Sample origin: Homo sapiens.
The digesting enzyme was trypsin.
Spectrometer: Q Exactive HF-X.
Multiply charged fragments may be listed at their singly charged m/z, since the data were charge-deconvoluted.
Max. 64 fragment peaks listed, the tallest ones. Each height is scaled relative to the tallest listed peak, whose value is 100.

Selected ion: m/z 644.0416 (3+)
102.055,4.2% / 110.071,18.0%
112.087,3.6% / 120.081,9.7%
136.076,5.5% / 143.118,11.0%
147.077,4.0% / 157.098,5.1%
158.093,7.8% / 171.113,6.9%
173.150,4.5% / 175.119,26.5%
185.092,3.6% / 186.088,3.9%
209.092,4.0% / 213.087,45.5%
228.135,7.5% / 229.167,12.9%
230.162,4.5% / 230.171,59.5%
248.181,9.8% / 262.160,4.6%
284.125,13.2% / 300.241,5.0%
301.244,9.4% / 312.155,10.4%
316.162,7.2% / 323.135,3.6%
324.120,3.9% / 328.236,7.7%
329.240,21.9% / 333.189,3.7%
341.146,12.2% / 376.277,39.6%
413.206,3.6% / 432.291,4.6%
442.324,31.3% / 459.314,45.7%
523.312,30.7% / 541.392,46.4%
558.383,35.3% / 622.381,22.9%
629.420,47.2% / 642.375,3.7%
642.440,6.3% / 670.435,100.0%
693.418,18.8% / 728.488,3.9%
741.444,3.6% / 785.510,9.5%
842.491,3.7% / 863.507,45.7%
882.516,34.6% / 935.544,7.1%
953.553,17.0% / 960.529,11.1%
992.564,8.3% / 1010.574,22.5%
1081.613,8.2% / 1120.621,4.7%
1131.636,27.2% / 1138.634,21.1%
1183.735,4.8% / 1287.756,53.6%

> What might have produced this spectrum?
* [+229.1629]-VLVEPDAGAGVAVM[+15.9949]K[+229.1629] (confidence 0.99)

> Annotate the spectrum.
imm. E = 102.055; int VA-CO = 143.118; int GV = 157.098; int VA = 171.113; int PD-CO = 185.092; int GAG = 186.088; int PD = 213.087; int AGV = 228.135; y2-CH4SO²⁺ = 230.162; tag ion = 230.171; y2²⁺ = 262.160; int PDA = 284.125; a1 = 301.244; b1 = 329.240; int PDAG = 341.146; y1 = 376.277; b2 = 442.324; y2-CH4SO = 459.314; y2 = 523.312; b3 = 541.392; y3-CH4SO = 558.383; y3 = 622.381; y4-CH4SO = 629.420; a4 = 642.440; b4 = 670.435; y4 = 693.418; y5-CH4SO = 728.488; y6-CH4SO = 785.510; b6 = 882.516; b7-H2O = 935.544; b7 = 953.553; b8-H2O = 992.564; b8 = 1010.574; b9 = 1081.613; b10-H2O = 1120.621; b10 = 1138.634

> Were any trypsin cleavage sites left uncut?
There are none.

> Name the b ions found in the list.
b1, b2, b3, b4, b6, b7, b8, b9 and b10.